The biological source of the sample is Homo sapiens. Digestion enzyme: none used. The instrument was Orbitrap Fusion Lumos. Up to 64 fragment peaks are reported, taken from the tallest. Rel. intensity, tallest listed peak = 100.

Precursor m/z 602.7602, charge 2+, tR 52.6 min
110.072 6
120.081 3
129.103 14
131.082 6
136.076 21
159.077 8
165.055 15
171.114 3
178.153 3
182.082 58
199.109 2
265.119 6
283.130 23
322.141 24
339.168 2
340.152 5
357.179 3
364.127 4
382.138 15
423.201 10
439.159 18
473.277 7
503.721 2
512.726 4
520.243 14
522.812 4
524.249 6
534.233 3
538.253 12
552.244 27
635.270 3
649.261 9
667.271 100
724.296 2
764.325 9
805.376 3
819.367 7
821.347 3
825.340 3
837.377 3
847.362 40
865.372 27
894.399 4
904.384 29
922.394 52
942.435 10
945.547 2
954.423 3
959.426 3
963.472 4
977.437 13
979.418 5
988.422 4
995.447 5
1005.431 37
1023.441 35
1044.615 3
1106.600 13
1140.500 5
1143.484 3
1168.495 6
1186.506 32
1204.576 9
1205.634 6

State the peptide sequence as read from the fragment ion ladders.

The neutral mass calculated from the precursor m/z 602.7602 and charge 2+ is 1203.506 Da.

y-ion series, C-terminus onward, starting at 19.018 (water plus a proton):
y1 182.082: +163.064 = Y
y2 283.130: +101.048 = T
y3 340.152: +57.022 = G
y5 538.253: +198.101 = a gap (could be P + T, in either order)
Intact peptide (MH+) less the final y ion: 666.26 = residues left unassigned

b ions: N-terminus first, starting mass one proton (1.007):
b(n) 382.138: +381.131 = residues left unassigned
b(n) 439.159: +57.021 = G
b(n) 552.244: +113.085 = L/I
b(n) 667.271: +115.027 = D
b(n) 764.325: +97.054 = P
b(n) 865.372: +101.047 = T
b(n) 922.394: +57.022 = G
b(n) 1023.441: +101.047 = T
Beyond the last b ion, up to the whole peptide (MH+, less water): 163.06 = Y

These singly charged ions give only part of the sequence: [381.131]GLDPTGTY. Mass does not tell L from I, so L stands for either.

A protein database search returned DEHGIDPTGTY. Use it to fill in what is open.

Gap 381.131 -> DEH (381.128)
The whole peptide comes to 1203.504 Da, against 1203.506 measured.

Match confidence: 0.99
Marked peaks:
* 110.072 = imm H
* 131.082 = int(TG-CO)
* 136.076 = imm Y
* 159.077 = int(TG)
* 171.114 = int(GI)
* 182.082 = y1+
* 199.109 = int(PT)
* 265.119 = y2-H2O+
* 283.130 = y2+
* 322.141 = y3-H2O+
* 340.152 = y3+
* 357.179 = int(PTGT)
* 364.127 = b3-H2O+
* 382.138 = b3+
* 423.201 = int(HGID)
* 439.159 = b4+
* 520.243 = y5-H2O+
* 524.249 = a5+
* 534.233 = b5-H2O+
* 538.253 = y5+
* 552.244 = b5+
* 635.270 = y6-H2O+
* 649.261 = b6-H2O+
* 667.271 = b6+
* 764.325 = b7+
* 805.376 = y8-H2O+
* 837.377 = a8+
* 847.362 = b8-H2O+
* 865.372 = b8+
* 894.399 = a9+
* 904.384 = b9-H2O+
* 922.394 = b9+
* 942.435 = y9-H2O+
* 995.447 = a10+
* 1005.431 = b10-H2O+
* 1023.441 = b10+